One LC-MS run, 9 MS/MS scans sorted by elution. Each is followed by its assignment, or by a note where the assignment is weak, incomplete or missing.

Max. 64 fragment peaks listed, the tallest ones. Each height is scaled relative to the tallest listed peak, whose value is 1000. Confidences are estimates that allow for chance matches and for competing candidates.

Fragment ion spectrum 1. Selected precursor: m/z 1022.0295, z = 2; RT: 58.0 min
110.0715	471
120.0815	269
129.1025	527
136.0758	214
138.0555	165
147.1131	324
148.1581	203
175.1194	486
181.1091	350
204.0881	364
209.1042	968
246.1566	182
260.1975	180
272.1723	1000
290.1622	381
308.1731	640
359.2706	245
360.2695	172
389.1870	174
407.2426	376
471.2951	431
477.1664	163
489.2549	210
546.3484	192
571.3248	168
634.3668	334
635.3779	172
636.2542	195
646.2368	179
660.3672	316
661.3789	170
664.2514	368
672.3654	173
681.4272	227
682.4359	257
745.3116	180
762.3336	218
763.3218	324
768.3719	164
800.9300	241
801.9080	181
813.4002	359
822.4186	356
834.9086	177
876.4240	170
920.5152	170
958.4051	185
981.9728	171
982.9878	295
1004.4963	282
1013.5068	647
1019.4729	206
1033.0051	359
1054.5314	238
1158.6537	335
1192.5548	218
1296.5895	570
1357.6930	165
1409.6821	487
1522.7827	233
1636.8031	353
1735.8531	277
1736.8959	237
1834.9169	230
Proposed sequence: HAVVNLINYQ[+0.9840]DDAELATR
Confidence: leaning
Lower-ranked matches: HAVVNLIN[+0.9840]YQDDAELATR - doubtful
Same sequence; the site is what is uncertain.
Peak labels (first sequence): 209.10 = b2, 1013.51 = parent-NH3++, 308.17 = b3, 1296.59 = y11, 1409.68 = y12, 175.12 = y1, 110.07 = imm H, 290.16 = b3-H2O, 407.24 = b4, 1636.80 = y14, 181.11 = a2, 634.37 = b6, 660.37 = y6, 1735.85 = y15, 1834.92 = y16, 136.08 = imm Y, 1019.47 = y9, 571.32 = y5-H2O

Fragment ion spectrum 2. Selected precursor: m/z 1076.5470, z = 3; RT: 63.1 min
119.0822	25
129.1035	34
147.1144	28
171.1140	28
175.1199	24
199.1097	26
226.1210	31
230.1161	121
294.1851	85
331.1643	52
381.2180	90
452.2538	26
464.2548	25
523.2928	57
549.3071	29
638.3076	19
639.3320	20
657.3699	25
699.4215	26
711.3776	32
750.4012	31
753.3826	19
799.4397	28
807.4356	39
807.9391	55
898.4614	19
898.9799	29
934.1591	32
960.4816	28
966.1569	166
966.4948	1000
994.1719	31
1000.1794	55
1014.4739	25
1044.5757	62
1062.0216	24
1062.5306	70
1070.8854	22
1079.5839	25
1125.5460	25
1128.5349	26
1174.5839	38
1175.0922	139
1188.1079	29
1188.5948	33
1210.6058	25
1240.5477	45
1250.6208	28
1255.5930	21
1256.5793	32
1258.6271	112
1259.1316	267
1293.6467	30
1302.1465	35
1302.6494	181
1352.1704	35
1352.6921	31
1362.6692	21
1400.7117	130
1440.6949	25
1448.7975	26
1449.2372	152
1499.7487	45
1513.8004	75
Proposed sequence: TQTPPVSPAPQ[+0.9840]PTEERLPSSPVYEDAASFK
Confidence: leaning
Peak labels: 966.49 = y27+++, 1259.13 = y23++, 1302.65 = y24++, 1449.24 = y27++, 1175.09 = y21++, 1400.71 = y26++, 230.12 = b2, 381.22 = y3, 294.19 = y2, 523.29 = y5, 1000.18 = y28+++, 331.16 = b3, 1499.75 = y28++, 1352.17 = y25++, 129.10 = y1-H2O, 711.38 = b7, 1293.65 = y24-H2O++, 549.31 = PPVSPA internal, 1250.62 = y23-NH3++, 147.11 = y1, 452.25 = y4, 1440.69 = y27-NH3++, 1210.61 = y22++, 1062.02 = y19++, 1070.89 = parent-NH3+++, 638.31 = y6, 898.46 = y16++

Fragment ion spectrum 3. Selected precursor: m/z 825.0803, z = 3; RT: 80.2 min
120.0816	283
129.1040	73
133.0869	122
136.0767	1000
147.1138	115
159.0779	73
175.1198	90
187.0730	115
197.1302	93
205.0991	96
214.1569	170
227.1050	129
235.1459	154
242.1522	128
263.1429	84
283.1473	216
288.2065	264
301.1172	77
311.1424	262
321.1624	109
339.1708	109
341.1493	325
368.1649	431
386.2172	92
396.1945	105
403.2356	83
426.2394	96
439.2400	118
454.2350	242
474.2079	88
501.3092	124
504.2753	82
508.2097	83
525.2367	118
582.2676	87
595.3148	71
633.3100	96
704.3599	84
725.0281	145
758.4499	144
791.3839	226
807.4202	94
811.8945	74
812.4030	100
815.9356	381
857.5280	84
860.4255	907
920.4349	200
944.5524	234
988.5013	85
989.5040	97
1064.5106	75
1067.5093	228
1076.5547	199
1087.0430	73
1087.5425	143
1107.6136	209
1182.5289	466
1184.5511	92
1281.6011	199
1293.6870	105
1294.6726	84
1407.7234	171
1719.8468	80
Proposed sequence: not identified

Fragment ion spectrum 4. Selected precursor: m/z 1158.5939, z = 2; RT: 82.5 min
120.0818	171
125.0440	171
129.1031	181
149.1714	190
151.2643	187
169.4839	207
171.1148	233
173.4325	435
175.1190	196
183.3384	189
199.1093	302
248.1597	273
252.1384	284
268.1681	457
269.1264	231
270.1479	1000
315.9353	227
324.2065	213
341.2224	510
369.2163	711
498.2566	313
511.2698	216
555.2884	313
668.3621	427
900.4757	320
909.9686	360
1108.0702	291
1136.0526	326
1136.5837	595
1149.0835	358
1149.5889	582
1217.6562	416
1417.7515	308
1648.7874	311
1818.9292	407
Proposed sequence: none found

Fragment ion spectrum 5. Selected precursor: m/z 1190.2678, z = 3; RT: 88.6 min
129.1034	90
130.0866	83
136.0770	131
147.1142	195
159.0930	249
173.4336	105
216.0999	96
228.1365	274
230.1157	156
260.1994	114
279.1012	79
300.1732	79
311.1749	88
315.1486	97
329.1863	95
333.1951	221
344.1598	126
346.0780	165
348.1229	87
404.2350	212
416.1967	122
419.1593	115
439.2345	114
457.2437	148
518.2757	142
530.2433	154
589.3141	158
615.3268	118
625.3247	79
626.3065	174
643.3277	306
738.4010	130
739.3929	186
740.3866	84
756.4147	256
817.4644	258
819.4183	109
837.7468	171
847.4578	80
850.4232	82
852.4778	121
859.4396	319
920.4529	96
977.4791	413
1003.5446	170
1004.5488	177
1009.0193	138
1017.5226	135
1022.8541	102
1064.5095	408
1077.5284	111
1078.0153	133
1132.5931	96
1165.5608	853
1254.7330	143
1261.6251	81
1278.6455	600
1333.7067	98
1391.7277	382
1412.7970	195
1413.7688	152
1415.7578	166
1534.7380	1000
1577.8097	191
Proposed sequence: ATTWSGQYVGGAEARINTQWLLTSGTTEANAWK
Confidence: fairly confident
Explained intensity: 46%
Cleavages seen: 13 of 32
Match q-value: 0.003
Peak labels: 1165.56 = y11, 1278.65 = y12, 977.48 = y9, 1064.51 = y10, 1391.73 = y13, 159.09 = imm W, 333.20 = y2, 404.24 = y3, 147.11 = y1, 1577.81 = y14, 589.31 = y5, 530.24 = NTQW internal, 457.24 = INTQ internal, 518.28 = y4, 1009.02 = y18-NH3++, 1017.52 = y18++, 136.08 = imm Y, 344.16 = NTQ internal, 416.20 = TQW internal, 920.45 = y8, 329.19 = INT internal, 129.10 = y1-H2O, 311.17 = INT-H2O internal, 130.09 = y1-NH3, 1261.63 = y12-NH3

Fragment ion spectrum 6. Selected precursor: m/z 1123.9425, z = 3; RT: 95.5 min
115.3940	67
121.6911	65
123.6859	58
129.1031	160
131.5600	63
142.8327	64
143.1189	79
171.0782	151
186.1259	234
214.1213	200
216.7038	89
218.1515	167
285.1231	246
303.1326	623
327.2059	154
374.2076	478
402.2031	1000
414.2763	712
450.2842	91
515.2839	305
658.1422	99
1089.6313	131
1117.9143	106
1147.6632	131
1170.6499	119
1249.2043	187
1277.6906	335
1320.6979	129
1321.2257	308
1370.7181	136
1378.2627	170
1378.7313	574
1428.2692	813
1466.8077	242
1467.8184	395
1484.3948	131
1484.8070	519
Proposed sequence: STNVIVDSGGFDELGGLLKPTVASQN[+0.9840]QNLPVAK
Confidence: doubtful
Lower-ranked matches: STNVIVDSGGFDELGGLLKPTVASQNQN[+0.9840]LPVAK - doubtful; STNVIVDSGGFDELGGLLKPTVASQNQ[+0.9840]NLPVAK - doubtful; STNVIVDSGGFDELGGLLKPTVASQ[+0.9840]NQNLPVAK - doubtful
Same sequence; the site is what is uncertain.
Peak labels (first sequence): 402.20 = b4, 1428.27 = y28++, 414.28 = y4, 303.13 = b3, 1378.73 = y27++, 1484.81 = y29++, 374.21 = a4, 1467.82 = y14, 1277.69 = y25++, 1321.23 = y26++, 515.28 = b5, 285.12 = b3-H2O, 186.13 = NV-CO internal, 214.12 = NV internal, 1249.20 = y24++, 218.15 = y2, 129.10 = y1-H2O, 327.21 = NVI internal, 171.08 = b2-H2O, 1370.72 = y13, 1089.63 = y21++, 1117.91 = parent-H2O+++

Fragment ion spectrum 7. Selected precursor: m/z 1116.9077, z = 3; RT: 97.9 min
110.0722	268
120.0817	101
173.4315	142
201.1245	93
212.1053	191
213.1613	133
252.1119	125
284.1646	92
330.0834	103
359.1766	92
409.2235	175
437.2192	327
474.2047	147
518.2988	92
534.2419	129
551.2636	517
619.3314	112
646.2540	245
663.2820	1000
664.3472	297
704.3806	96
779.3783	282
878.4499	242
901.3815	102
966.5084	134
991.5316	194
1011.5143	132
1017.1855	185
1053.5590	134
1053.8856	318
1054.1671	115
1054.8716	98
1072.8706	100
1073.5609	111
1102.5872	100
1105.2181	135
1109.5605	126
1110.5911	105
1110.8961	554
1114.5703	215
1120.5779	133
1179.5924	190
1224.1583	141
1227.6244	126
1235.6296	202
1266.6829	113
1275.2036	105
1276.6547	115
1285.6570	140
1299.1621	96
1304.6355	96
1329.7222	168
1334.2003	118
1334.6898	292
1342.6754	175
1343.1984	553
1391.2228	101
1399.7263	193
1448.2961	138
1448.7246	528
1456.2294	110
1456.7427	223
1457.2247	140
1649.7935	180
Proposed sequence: unidentified

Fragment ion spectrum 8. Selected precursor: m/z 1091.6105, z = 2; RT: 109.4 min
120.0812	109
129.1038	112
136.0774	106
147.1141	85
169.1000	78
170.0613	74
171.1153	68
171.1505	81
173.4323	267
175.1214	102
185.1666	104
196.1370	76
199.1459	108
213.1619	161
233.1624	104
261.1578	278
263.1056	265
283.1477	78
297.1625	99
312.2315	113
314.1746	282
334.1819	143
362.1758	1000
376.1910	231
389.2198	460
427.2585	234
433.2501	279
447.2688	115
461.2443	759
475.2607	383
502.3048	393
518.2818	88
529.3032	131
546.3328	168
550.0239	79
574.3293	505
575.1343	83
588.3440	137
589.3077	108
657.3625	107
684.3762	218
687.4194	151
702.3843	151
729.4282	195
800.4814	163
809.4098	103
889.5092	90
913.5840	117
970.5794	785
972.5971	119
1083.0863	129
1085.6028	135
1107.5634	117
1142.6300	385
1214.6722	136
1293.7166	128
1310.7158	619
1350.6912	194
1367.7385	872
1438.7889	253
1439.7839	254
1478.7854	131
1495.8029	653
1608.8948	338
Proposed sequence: FIVDLTVQEKEKYLNVSR at M+1
Confidence: tentative
Peak labels: 475.26 = b4, 261.16 = b2, 588.34 = b5, 120.08 = imm F, 136.08 = imm Y, 233.16 = a2, 175.12 = y1

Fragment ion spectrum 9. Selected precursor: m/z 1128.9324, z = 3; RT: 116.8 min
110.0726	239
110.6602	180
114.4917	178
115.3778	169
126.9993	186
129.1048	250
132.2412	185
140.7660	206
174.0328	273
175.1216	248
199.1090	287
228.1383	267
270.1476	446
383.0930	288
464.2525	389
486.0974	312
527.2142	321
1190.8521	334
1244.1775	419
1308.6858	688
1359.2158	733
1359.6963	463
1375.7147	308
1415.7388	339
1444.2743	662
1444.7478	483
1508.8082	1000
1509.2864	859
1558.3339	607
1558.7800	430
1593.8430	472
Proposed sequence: no peptide assigned

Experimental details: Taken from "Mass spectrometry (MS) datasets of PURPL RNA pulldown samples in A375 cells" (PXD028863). The material is from Homo sapiens. The study asks which proteins bind the long noncoding RNA PURPL in melanoma cells. In vitro-transcribed full-length PURPL RNA and a control EGFP RNA were used as baits for RNA pulldown from A375 cell lysate. Bound proteins were identified by LC-MS/MS, and non-specific EGFP binders were subtracted. Experimental condition: strain: A375; material: cell lysate; treatment: RNA pulldown bait PURPL RNA; extract: RNA pulldown, in-gel trypsin digest. The digest was prepared with trypsin. Spectra were recorded on Orbitrap Fusion using HCD fragmentation.